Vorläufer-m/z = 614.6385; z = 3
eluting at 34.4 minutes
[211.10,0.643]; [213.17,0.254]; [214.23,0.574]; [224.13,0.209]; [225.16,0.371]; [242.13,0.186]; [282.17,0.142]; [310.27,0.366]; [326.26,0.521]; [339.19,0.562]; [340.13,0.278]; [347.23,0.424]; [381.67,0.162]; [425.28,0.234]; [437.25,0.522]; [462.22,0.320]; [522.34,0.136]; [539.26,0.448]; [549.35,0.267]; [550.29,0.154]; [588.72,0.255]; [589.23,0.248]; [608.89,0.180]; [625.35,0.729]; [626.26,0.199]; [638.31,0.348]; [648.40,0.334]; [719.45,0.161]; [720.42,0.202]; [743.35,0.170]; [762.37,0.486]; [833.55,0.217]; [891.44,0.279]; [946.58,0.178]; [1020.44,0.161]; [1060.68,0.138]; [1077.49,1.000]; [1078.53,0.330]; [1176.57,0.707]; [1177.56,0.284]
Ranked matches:
- QLDPLVVGQ(deam)EHYDTAR [0.98]
Modifications: deamidation on Q9
Mass error: -1.0 ppm
Bonds covered: 11 of 15
Precursor neutral mass: 1840.894 Da
Order not fixed by the main ion series: Q1-L2, P4-L5, T14-R16
Fragment ions:
[211.10,0.643] = none; [213.17,0.254] = none; [214.23,0.574] = a(2); [224.13,0.209] = b(2)-18; [225.16,0.371] = b(2)-17; [242.13,0.186] = b(2); [282.17,0.142] = none; [310.27,0.366] = none; [326.26,0.521] = none; [339.19,0.562] = b(3)-18; [340.13,0.278] = none; [347.23,0.424] = y(3); [381.67,0.162] = y(6)(2+); [425.28,0.234] = none; [437.25,0.522] = b(4)-17; [462.22,0.320] = y(4); [522.34,0.136] = none; [539.26,0.448] = y(9)(2+); [549.35,0.267] = b(5)-18; [550.29,0.154] = none; [588.72,0.255] = y(10)(2+); [589.23,0.248] = none; [608.89,0.180] = p-18(3+); [625.35,0.729] = y(5); [626.26,0.199] = y(5) M+1; [638.31,0.348] = y(11)(2+); [648.40,0.334] = b(6)-18; [719.45,0.161] = none; [720.42,0.202] = none; [743.35,0.170] = y(13)(2+); [762.37,0.486] = y(6); [833.55,0.217] = none; [891.44,0.279] = y(7); [946.58,0.178] = none; [1020.44,0.161] = y(8); [1060.68,0.138] = none; [1077.49,1.000] = y(9); [1078.53,0.330] = y(9) M+1; [1176.57,0.707] = y(10); [1177.56,0.284] = y(10) M+1

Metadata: Proteins were subjected to digestion with trypsin. Frag. method: HCD. Low-resolution MS/MS; allow 0.5 m/z on fragment masses.